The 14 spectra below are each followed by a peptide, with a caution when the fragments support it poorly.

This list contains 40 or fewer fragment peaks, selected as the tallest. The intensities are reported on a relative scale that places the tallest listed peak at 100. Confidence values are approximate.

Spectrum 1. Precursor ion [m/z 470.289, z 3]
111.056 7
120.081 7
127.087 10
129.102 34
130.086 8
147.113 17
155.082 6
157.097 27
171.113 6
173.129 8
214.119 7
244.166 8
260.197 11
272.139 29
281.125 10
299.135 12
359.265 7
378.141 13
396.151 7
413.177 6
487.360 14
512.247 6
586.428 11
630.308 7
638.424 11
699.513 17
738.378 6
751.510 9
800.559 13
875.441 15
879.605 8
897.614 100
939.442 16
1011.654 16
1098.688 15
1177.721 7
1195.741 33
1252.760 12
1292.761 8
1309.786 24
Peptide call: VGGPSNPTLVKVLK, probability 99%
Calculated monoisotopic mass: 1407.8449 Da
Bond coverage: 13 of 13
Residues whose order the peaks leave open: none
Assigned peaks:
111.056 7 none
120.081 7 none
127.087 10 internal GP-CO
129.102 34 a2
130.086 8 y1-NH3
147.113 17 y1
155.082 6 internal GP
157.097 27 b2
171.113 6 none
173.129 8 none
214.119 7 b3
244.166 8 none
260.197 11 y2
272.139 29 none
281.125 10 internal PSN-H2O
299.135 12 internal PSN
359.265 7 y3
378.141 13 none
396.151 7 none
413.177 6 none
487.360 14 y4
512.247 6 b6
586.428 11 y5
630.308 7 none
638.424 11 internal PTLVKV
699.513 17 y6
738.378 6 none
751.510 9 none
800.559 13 y7
875.441 15 none
879.605 8 y8-H2O
897.614 100 y8
939.442 16 none
1011.654 16 y9
1098.688 15 y10
1177.721 7 y11-H2O
1195.741 33 y11
1252.760 12 y12
1292.761 8 y13-NH3
1309.786 24 y13

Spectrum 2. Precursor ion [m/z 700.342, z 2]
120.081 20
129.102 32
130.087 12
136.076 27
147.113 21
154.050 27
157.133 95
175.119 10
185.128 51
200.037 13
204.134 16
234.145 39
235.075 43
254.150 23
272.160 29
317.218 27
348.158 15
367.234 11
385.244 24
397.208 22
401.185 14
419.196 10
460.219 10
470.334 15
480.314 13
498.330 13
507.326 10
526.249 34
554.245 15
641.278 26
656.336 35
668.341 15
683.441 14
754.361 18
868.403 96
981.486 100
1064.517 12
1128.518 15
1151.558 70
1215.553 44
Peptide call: ALSM[+15.9949]LNLDEYSK, probability 99%
Calculated monoisotopic mass: 1398.6701 Da
Bond coverage: 10 of 11
Residues whose order the peaks leave open: A1-L2
Assigned peaks:
120.081 20 none
129.102 32 y1-H2O
130.087 12 y1-NH3
136.076 27 imm Y
147.113 21 y1
154.050 27 none
157.133 95 a2
175.119 10 none
185.128 51 b2
200.037 13 none
204.134 16 none
234.145 39 y2
235.075 43 internal SM[+15.9949]
254.150 23 b3-H2O
272.160 29 b3
317.218 27 none
348.158 15 internal LSM[+15.9949]
367.234 11 none
385.244 24 none
397.208 22 y3
401.185 14 b4-H2O
419.196 10 b4
460.219 10 none
470.334 15 none
480.314 13 none
498.330 13 none
507.326 10 none
526.249 34 y4
554.245 15 none
641.278 26 y5
656.336 35 none
668.341 15 prec-CH4SO++
683.441 14 none
754.361 18 y6
868.403 96 y7
981.486 100 y8
1064.517 12 y9-CH4SO
1128.518 15 y9
1151.558 70 y10-CH4SO
1215.553 44 y10

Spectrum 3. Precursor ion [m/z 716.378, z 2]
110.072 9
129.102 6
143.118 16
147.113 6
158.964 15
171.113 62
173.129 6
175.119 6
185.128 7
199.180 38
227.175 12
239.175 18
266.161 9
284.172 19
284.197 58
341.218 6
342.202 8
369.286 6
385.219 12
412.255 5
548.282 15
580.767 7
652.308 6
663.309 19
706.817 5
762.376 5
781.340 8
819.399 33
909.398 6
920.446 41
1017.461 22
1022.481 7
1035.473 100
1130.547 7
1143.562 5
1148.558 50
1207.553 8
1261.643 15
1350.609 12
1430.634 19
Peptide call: VALIDTGVDYTHK, probability 99%
Calculated monoisotopic mass: 1430.7405 Da
Bond coverage: 11 of 12
Residues whose order the peaks leave open: V1-A2
Assigned peaks:
110.072 9 imm H
129.102 6 y1-H2O
143.118 16 a2
147.113 6 y1
158.964 15 none
171.113 62 b2
173.129 6 none
175.119 6 none
185.128 7 internal AL
199.180 38 internal LI-CO
227.175 12 internal LI
239.175 18 none
266.161 9 y2-H2O
284.172 19 y2
284.197 58 b3
341.218 6 none
342.202 8 internal LID
369.286 6 none
385.219 12 y3
412.255 5 none
548.282 15 y4
580.767 7 none
652.308 6 none
663.309 19 y5
706.817 5 none
762.376 5 y6
781.340 8 none
819.399 33 y7
909.398 6 none
920.446 41 y8
1017.461 22 y9-H2O
1022.481 7 none
1035.473 100 y9
1130.547 7 y10-H2O
1143.562 5 none
1148.558 50 y10
1207.553 8 none
1261.643 15 y11
1350.609 12 none
1430.634 19 none

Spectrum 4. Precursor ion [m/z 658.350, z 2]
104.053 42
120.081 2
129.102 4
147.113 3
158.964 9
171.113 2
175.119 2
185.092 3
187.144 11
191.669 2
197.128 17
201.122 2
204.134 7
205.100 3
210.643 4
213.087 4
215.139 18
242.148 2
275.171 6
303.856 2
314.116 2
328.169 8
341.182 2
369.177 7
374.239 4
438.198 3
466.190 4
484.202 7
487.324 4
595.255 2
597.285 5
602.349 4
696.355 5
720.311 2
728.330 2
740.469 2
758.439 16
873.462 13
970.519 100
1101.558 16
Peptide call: LTMPDGVDIVAGK, probability 99%
Calculated monoisotopic mass: 1314.6853 Da
Bond coverage: 10 of 12
Residues whose order the peaks leave open: L1-T2, G6-V7
Assigned peaks:
104.053 42 imm M
120.081 2 none
129.102 4 y1-H2O
147.113 3 y1
158.964 9 none
171.113 2 internal VA
175.119 2 none
185.092 3 internal PD-CO
187.144 11 a2
191.669 2 none
197.128 17 b2-H2O
201.122 2 none
204.134 7 y2
205.100 3 none
210.643 4 none
213.087 4 internal PD
215.139 18 b2
242.148 2 none
275.171 6 y3
303.856 2 none
314.116 2 none
328.169 8 b3-H2O
341.182 2 none
369.177 7 internal PDGV
374.239 4 y4
438.198 3 none
466.190 4 none
484.202 7 internal PDGVD
487.324 4 y5
595.255 2 none
597.285 5 internal PDGVDI
602.349 4 y6
696.355 5 none
720.311 2 none
728.330 2 none
740.469 2 none
758.439 16 y8
873.462 13 y9
970.519 100 y10
1101.558 16 y11

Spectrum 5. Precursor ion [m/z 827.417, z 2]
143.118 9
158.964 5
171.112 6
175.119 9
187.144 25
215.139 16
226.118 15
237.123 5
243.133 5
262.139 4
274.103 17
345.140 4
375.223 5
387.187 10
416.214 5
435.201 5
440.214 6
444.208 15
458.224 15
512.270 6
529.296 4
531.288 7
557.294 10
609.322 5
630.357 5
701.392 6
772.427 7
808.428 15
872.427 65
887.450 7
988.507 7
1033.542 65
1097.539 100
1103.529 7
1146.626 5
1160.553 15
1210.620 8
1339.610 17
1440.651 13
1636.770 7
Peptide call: AVSGELPQPQVEM[+15.9949]PR, probability 90%
Calculated monoisotopic mass: 1652.8192 Da
Bond coverage: 5 of 14
Residues whose order the peaks leave open: A1-V2, S3-E5, P7-Q8, P9-P14
Assigned peaks:
143.118 9 a2
158.964 5 none
171.112 6 b2
175.119 9 y1
187.144 25 none
215.139 16 none
226.118 15 none
237.123 5 none
243.133 5 none
262.139 4 none
274.103 17 internal SGE
345.140 4 none
375.223 5 none
387.187 10 internal SGEL
416.214 5 a5
435.201 5 none
440.214 6 none
444.208 15 b5
458.224 15 none
512.270 6 none
529.296 4 a6
531.288 7 none
557.294 10 b6
609.322 5 none
630.357 5 none
701.392 6 none
772.427 7 none
808.428 15 y7-CH4SO
872.427 65 y7
887.450 7 none
988.507 7 none
1033.542 65 y9-CH4SO
1097.539 100 y9
1103.529 7 none
1146.626 5 y10-CH4SO
1160.553 15 none
1210.620 8 y10
1339.610 17 none
1440.651 13 none
1636.770 7 none

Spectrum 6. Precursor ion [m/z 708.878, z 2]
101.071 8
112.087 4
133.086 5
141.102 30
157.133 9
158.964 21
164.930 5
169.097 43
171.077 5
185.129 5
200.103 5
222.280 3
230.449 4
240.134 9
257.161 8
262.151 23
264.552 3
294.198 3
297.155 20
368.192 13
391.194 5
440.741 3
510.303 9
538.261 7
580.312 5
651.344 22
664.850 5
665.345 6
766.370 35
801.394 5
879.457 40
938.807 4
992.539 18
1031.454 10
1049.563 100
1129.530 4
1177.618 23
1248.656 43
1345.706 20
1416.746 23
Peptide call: APAQGLIDLFESR, probability 99%
Calculated monoisotopic mass: 1415.7409 Da
Bond coverage: 11 of 12
Residues whose order the peaks leave open: S12-R13
Assigned peaks:
101.071 8 imm Q
112.087 4 imm R-NH3
133.086 5 none
141.102 30 a2
157.133 9 none
158.964 21 none
164.930 5 none
169.097 43 b2
171.077 5 none
185.129 5 none
200.103 5 internal AQ
222.280 3 none
230.449 4 none
240.134 9 b3
257.161 8 none
262.151 23 y2
264.552 3 none
294.198 3 none
297.155 20 internal PAQ
368.192 13 b4
391.194 5 y3
440.741 3 none
510.303 9 none
538.261 7 y4
580.312 5 y10-H2O++
651.344 22 y5
664.850 5 y12-NH3++
665.345 6 none
766.370 35 y6
801.394 5 none
879.457 40 y7
938.807 4 none
992.539 18 y8
1031.454 10 none
1049.563 100 y9
1129.530 4 none
1177.618 23 y10
1248.656 43 y11
1345.706 20 y12
1416.746 23 prec

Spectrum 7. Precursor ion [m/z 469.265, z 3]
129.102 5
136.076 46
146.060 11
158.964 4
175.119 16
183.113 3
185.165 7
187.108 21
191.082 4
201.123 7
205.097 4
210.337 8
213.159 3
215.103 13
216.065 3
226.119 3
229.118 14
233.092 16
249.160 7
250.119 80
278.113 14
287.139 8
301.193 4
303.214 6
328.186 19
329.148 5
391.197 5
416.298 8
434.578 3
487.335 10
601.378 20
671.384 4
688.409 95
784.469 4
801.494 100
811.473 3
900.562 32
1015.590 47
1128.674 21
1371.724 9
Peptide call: NYLDVLSNAIKR, probability 99%
Calculated monoisotopic mass: 1404.7725 Da
Bond coverage: 10 of 11
Residues whose order the peaks leave open: N1-Y2
Assigned peaks:
129.102 5 none
136.076 46 imm Y
146.060 11 none
158.964 4 none
175.119 16 y1
183.113 3 internal LS-H2O
185.165 7 internal VL-CO
187.108 21 internal DV-CO
191.082 4 none
201.123 7 internal LS
205.097 4 none
210.337 8 none
213.159 3 internal VL
215.103 13 internal DV
216.065 3 none
226.119 3 none
229.118 14 internal LD
233.092 16 none
249.160 7 none
250.119 80 a2
278.113 14 b2
287.139 8 none
301.193 4 y5++
303.214 6 y2
328.186 19 internal LDV
329.148 5 none
391.197 5 b3
416.298 8 y3
434.578 3 none
487.335 10 y4
601.378 20 y5
671.384 4 y6-NH3
688.409 95 y6
784.469 4 y7-NH3
801.494 100 y7
811.473 3 none
900.562 32 y8
1015.590 47 y9
1128.674 21 y10
1371.724 9 none

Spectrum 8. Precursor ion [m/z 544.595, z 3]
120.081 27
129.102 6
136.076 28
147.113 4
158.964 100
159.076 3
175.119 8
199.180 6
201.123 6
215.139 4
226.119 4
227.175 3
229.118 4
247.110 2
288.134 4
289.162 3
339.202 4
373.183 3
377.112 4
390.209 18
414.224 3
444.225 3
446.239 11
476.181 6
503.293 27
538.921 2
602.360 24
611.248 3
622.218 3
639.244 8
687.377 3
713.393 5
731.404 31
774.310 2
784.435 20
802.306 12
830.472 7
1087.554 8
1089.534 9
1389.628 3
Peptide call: VM[+15.9949]NDYYVEVLTNR, probability 99%
Calculated monoisotopic mass: 1630.7661 Da
Bond coverage: 10 of 12
Residues whose order the peaks leave open: V1-M2, N3-D4
Assigned peaks:
120.081 27 none
129.102 6 none
136.076 28 imm Y
147.113 4 none
158.964 100 none
159.076 3 none
175.119 8 y1
199.180 6 none
201.123 6 internal VE-CO
215.139 4 internal LT
226.119 4 none
227.175 3 none
229.118 4 internal VE
247.110 2 b2
288.134 4 none
289.162 3 y2
339.202 4 none
373.183 3 y3-NH3
377.112 4 internal M[+15.9949]ND
390.209 18 y3
414.224 3 none
444.225 3 none
446.239 11 none
476.181 6 b4
503.293 27 y4
538.921 2 prec-NH3+++
602.360 24 y5
611.248 3 a5
622.218 3 b5-NH3
639.244 8 b5
687.377 3 none
713.393 5 y6-H2O
731.404 31 y6
774.310 2 a6
784.435 20 none
802.306 12 b6
830.472 7 y7
1087.554 8 none
1089.534 9 none
1389.628 3 none

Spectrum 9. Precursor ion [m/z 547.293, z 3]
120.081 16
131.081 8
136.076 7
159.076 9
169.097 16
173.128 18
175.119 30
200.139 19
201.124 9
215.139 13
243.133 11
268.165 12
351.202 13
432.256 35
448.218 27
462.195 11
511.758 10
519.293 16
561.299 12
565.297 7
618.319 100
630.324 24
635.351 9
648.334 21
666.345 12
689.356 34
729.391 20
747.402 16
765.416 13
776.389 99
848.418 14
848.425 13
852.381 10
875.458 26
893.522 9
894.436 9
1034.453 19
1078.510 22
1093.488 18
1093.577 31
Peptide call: EPAPAVTVVSAGEGSLR, probability 99%
Calculated monoisotopic mass: 1638.8577 Da
Bond coverage: 9 of 16
Residues whose order the peaks leave open: E1-V6, G14-L16
Assigned peaks:
120.081 16 none
131.081 8 internal SA-CO
136.076 7 none
159.076 9 internal SA
169.097 16 internal PA
173.128 18 internal VT-CO
175.119 30 y1
200.139 19 none
201.124 9 internal VT
215.139 13 none
243.133 11 none
268.165 12 internal PAV
351.202 13 none
432.256 35 y4
448.218 27 b5-H2O
462.195 11 none
511.758 10 none
519.293 16 none
561.299 12 y5
565.297 7 b6
618.319 100 y6
630.324 24 none
635.351 9 none
648.334 21 b7-H2O
666.345 12 b7
689.356 34 y7
729.391 20 none
747.402 16 b8-H2O
765.416 13 b8
776.389 99 y8
848.418 14 none
848.425 13 none
852.381 10 none
875.458 26 y9
893.522 9 none
894.436 9 none
1034.453 19 none
1078.510 22 none
1093.488 18 none
1093.577 31 none

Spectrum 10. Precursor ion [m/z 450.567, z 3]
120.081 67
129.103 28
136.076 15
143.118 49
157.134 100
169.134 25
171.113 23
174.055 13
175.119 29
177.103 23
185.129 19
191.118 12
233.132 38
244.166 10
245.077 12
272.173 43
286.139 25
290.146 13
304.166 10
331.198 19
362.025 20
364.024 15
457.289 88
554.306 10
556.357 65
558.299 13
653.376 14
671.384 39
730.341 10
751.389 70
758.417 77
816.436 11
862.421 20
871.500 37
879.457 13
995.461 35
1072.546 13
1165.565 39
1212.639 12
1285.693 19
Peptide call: AIGLDEPWHSPK, probability 90%
Calculated monoisotopic mass: 1348.6776 Da
Bond coverage: 5 of 11
Residues whose order the peaks leave open: A1-I2, G3-L4, D5-E6, P7-H9, P11-K12
Assigned peaks:
120.081 67 none
129.103 28 y1-H2O
136.076 15 none
143.118 49 none
157.134 100 a2
169.134 25 none
171.113 23 none
174.055 13 none
175.119 29 none
177.103 23 none
185.129 19 b2
191.118 12 none
233.132 38 none
244.166 10 y2
245.077 12 none
272.173 43 none
286.139 25 internal GLD
290.146 13 none
304.166 10 none
331.198 19 y3
362.025 20 none
364.024 15 none
457.289 88 none
554.306 10 none
556.357 65 none
558.299 13 none
653.376 14 none
671.384 39 none
730.341 10 none
751.389 70 y6
758.417 77 none
816.436 11 none
862.421 20 y7-H2O
871.500 37 none
879.457 13 none
995.461 35 y8
1072.546 13 none
1165.565 39 y10
1212.639 12 none
1285.693 19 none

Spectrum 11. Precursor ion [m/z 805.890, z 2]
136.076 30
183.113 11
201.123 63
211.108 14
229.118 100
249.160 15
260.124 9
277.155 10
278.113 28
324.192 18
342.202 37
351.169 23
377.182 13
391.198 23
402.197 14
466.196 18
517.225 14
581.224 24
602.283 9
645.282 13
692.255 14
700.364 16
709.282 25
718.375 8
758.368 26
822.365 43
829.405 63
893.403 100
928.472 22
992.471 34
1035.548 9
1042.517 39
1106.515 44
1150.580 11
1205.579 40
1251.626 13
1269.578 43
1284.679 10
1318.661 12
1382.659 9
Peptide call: EVIYNVALQDDGM[+15.9949]K, probability 99%
Calculated monoisotopic mass: 1609.7658 Da
Bond coverage: 10 of 13
Residues whose order the peaks leave open: E1-V2, G12-K14
Assigned peaks:
136.076 30 imm Y
183.113 11 none
201.123 63 a2
211.108 14 b2-H2O
229.118 100 b2
249.160 15 internal IY-CO
260.124 9 none
277.155 10 internal IY
278.113 28 internal YN
324.192 18 b3-H2O
342.202 37 b3
351.169 23 y3
377.182 13 internal YNV
391.198 23 internal IYN
402.197 14 y4-CH4SO
466.196 18 y4
517.225 14 y5-CH4SO
581.224 24 y5
602.283 9 b5-NH3
645.282 13 y6-CH4SO
692.255 14 y6-NH3
700.364 16 b6-H2O
709.282 25 y6
718.375 8 b6
758.368 26 y7-CH4SO
822.365 43 y7
829.405 63 y8-CH4SO
893.403 100 y8
928.472 22 y9-CH4SO
992.471 34 y9
1035.548 9 none
1042.517 39 y10-CH4SO
1106.515 44 y10
1150.580 11 none
1205.579 40 y11-CH4SO
1251.626 13 none
1269.578 43 y11
1284.679 10 none
1318.661 12 y12-CH4SO
1382.659 9 y12

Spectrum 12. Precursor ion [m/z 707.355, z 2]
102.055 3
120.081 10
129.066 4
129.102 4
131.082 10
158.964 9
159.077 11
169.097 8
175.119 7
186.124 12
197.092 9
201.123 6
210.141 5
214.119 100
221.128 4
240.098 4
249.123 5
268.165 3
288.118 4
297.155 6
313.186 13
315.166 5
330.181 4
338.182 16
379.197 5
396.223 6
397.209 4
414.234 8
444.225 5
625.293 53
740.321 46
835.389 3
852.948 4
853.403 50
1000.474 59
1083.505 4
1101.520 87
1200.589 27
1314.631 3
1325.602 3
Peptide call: VNVTFLDGTEYR, probability 99%
Calculated monoisotopic mass: 1412.6936 Da
Bond coverage: 9 of 11
Residues whose order the peaks leave open: G8-E10
Assigned peaks:
102.055 3 imm E
120.081 10 imm F
129.066 4 none
129.102 4 none
131.082 10 internal GT-CO
158.964 9 none
159.077 11 internal GT
169.097 8 none
175.119 7 y1
186.124 12 a2
197.092 9 b2-NH3
201.123 6 internal VT
210.141 5 none
214.119 100 b2
221.128 4 internal TF-CO
240.098 4 none
249.123 5 internal TF
268.165 3 none
288.118 4 internal GTE
297.155 6 internal NVT-H2O
313.186 13 b3
315.166 5 internal NVT
330.181 4 none
338.182 16 y2
379.197 5 none
396.223 6 b4-H2O
397.209 4 b4-NH3
414.234 8 b4
444.225 5 none
625.293 53 y5
740.321 46 y6
835.389 3 y7-H2O
852.948 4 none
853.403 50 y7
1000.474 59 y8
1083.505 4 y9-H2O
1101.520 87 y9
1200.589 27 y10
1314.631 3 y11
1325.602 3 none

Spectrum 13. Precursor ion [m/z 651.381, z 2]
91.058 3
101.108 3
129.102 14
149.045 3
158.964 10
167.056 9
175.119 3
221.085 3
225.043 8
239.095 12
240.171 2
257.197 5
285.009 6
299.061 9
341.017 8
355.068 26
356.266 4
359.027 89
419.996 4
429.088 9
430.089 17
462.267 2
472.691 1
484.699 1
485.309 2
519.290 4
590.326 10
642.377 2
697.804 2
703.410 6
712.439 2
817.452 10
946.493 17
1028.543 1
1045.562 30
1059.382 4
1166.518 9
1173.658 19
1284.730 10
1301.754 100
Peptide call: KKVENLAGSISR, probability 99%
Calculated monoisotopic mass: 1300.7463 Da
Bond coverage: 9 of 11
Residues whose order the peaks leave open: S9-S11
Assigned peaks:
91.058 3 none
101.108 3 a1
129.102 14 none
149.045 3 none
158.964 10 none
167.056 9 none
175.119 3 y1
221.085 3 none
225.043 8 none
239.095 12 none
240.171 2 b2-NH3
257.197 5 b2
285.009 6 none
299.061 9 none
341.017 8 none
355.068 26 none
356.266 4 b3
359.027 89 none
419.996 4 none
429.088 9 none
430.089 17 none
462.267 2 y4
472.691 1 none
484.699 1 none
485.309 2 b4
519.290 4 y5
590.326 10 y6
642.377 2 prec-H2O++
697.804 2 none
703.410 6 y7
712.439 2 b6
817.452 10 y8
946.493 17 y9
1028.543 1 y10-NH3
1045.562 30 y10
1059.382 4 none
1166.518 9 none
1173.658 19 y11
1284.730 10 none
1301.754 100 prec

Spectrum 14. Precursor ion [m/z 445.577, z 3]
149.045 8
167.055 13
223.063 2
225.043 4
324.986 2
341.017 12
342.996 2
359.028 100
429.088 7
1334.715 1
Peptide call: LRDKQEYINR, probability 60%
Assigned peaks:
149.045 8 none
167.055 13 none
223.063 2 none
225.043 4 none
324.986 2 none
341.017 12 none
342.996 2 none
359.028 100 none
429.088 7 none
1334.715 1 prec

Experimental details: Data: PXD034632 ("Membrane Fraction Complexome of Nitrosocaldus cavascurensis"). Taxonomy: Candidatus Nitrosocaldus cavascurensis. Digestion: trypsin. Tandem mass spectra were obtained on Q Exactive HF. Multiply charged fragments may be listed at their singly charged m/z, since the data were charge-deconvoluted.